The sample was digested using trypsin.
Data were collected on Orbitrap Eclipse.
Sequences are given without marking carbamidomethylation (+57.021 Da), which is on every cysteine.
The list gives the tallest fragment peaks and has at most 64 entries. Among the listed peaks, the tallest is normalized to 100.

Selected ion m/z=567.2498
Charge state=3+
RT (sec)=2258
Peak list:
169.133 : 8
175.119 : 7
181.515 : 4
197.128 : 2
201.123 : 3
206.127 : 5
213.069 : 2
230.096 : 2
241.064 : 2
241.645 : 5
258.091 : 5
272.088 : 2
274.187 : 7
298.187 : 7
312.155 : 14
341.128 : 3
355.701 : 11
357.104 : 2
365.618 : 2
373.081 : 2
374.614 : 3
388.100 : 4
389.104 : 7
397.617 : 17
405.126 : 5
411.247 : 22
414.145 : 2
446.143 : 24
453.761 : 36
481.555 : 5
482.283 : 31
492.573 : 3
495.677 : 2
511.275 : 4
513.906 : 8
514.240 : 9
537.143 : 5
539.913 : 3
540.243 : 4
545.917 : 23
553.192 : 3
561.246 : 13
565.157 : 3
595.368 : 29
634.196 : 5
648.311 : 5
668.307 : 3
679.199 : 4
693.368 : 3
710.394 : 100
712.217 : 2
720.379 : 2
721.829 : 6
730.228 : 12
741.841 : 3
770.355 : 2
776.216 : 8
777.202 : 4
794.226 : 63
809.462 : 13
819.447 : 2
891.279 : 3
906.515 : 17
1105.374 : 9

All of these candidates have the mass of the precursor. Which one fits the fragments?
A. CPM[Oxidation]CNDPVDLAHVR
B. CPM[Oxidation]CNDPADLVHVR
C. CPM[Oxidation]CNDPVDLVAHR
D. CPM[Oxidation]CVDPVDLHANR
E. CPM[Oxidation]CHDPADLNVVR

Select A (CPM[Oxidation]CNDPVDLAHVR). Matching the b and y ions to the spectrum gives 24 for A, 17 for B, 21 for C, 7 for D and 8 for E.

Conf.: 99%
What each peak is: y1 = 175.119, y2 = 274.187, y3 = 411.247, y3^2+ = 206.127, y4 = 482.283, y4^2+ = 241.645, y5 = 595.368, y5^2+ = 298.187, y6 = 710.394, y6^2+ = 355.701, y7 = 809.462, y8 = 906.515, y8^2+ = 453.761, y9^2+ = 511.275, y11^2+ = 648.311, y12^2+ = 721.829, y12^3+ = 481.555, y13^2+ = 770.355, y13^3+ = 513.906, b2 = 258.091, b3 = 405.126, b4 = 565.157, b5 = 679.199, b6 = 794.226, b7 = 891.279, b9 = 1105.374, y6-NH3 = 693.368, b3-CH4SO = 341.128, b6-CH4SO = 730.228, b6-H2O = 776.216, b6-NH3 = 777.202, a2 = 230.096, precursor-CH4SO^3+ = 545.917, precursor-H2O^3+ = 561.246, PV-CO internal = 169.133, PV internal = 197.128, DPV internal = 312.155, M[Oxidation]CND internal = 537.143, PM[Oxidation]CND internal = 634.196, y13^3+ M+1 = 514.240